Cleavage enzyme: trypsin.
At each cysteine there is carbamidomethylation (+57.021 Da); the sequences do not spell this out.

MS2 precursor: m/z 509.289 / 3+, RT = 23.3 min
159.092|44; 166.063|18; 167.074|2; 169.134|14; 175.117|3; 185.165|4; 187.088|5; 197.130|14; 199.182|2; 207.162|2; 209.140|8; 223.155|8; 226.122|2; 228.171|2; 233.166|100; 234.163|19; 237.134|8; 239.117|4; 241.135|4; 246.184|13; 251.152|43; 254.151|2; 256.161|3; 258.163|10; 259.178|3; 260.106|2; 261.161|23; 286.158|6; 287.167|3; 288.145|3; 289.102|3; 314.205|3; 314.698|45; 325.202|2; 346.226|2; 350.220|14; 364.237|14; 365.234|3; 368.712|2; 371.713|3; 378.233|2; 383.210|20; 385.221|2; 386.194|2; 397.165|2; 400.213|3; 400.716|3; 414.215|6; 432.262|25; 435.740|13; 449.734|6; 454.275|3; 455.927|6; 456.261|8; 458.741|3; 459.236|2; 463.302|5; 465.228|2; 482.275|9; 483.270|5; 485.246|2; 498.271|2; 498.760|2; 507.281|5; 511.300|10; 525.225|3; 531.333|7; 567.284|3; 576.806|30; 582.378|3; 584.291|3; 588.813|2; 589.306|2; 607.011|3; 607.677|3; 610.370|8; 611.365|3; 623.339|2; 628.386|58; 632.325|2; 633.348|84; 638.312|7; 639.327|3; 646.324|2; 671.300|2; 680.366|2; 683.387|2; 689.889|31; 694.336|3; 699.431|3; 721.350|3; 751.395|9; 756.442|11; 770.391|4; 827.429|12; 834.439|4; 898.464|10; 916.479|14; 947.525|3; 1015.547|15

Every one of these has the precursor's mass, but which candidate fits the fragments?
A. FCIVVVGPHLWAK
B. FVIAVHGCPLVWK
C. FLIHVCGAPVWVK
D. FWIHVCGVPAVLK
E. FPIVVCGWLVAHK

C; FLIHVCGAPVWVK. Number of matched b and y ions: 1 for A, 3 for B, 21 for C, 2 for D and 2 for E.

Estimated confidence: 90%
Fragment assignments: 159.092 (immonium W); 169.134 (internal PV-CO); 197.130 (internal PV); 209.140 (internal HV-CO); 223.155 (internal IH-CO); 228.171 (y2-H2O+); 233.166 (a2+); 237.134 (internal HV); 246.184 (y2+); 251.152 (internal IH); 258.163 (internal VW-CO); 260.106 (internal VC); 261.161 (b2+); 286.158 (internal VW); 314.698 (y5++); 350.220 (y6++); 364.237 (internal LIH); 383.210 (internal PVW); 397.165 (internal HVC); 414.215 (b7++); 432.262 (y3+); 449.734 (b8++); 458.741 (y8++); 463.302 (internal LIHV); 482.275 (internal PVWV); 511.300 (b4+); 531.333 (y4+); 576.806 (y10++); 582.378 (a5+); 610.370 (b5+); 611.365 (y5-NH3+); 628.386 (y5+); 633.348 (y11++); 689.889 (y12++); 699.431 (y6+); 756.442 (y7+); 827.429 (b7+); 898.464 (b8+); 916.479 (y8+); 1015.547 (y9+)